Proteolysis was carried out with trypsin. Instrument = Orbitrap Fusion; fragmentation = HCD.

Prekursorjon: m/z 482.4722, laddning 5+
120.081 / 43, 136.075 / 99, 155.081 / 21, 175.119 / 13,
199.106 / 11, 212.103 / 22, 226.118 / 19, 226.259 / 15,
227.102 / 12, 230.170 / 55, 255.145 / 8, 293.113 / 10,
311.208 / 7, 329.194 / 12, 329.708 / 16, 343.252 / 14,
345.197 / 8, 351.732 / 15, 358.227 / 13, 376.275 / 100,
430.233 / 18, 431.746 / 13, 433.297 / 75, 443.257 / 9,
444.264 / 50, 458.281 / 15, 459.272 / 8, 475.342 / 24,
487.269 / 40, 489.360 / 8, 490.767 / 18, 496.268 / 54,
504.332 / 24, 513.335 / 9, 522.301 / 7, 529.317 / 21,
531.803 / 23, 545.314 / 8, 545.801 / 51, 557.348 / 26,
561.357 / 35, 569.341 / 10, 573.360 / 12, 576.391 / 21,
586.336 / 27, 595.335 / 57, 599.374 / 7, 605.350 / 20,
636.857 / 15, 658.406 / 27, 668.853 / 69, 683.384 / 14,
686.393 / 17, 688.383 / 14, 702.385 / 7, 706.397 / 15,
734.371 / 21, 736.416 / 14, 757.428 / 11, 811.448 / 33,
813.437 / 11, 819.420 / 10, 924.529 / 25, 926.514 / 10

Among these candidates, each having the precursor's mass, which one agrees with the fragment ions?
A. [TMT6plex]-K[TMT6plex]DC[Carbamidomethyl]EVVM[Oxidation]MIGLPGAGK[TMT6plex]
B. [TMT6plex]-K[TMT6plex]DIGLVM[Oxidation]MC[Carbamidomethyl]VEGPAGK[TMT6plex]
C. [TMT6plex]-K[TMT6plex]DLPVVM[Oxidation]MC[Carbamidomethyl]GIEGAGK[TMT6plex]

Answer: A, [TMT6plex]-K[TMT6plex]DC[Carbamidomethyl]EVVM[Oxidation]MIGLPGAGK[TMT6plex]. Ion matches (b and y): 14 for A, 7 for B and 5 for C.

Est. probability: 95%
Fragment matches: 155.081 [int. PG]; 226.118 [int. PGA]; 230.170 [tag ion]; 329.708 [y5++]; 351.732 [b2++]; 376.275 [y1]; 431.746 [b3++]; 433.297 [y2]; 496.268 [b4++]; 504.332 [y3]; 545.801 [b5++]; 561.357 [y4]; 586.336 [b6-H2O++]; 595.335 [b6++]; 658.406 [y5]; 668.853 [b7++]; 734.371 [b8++]; 819.420 [b10++]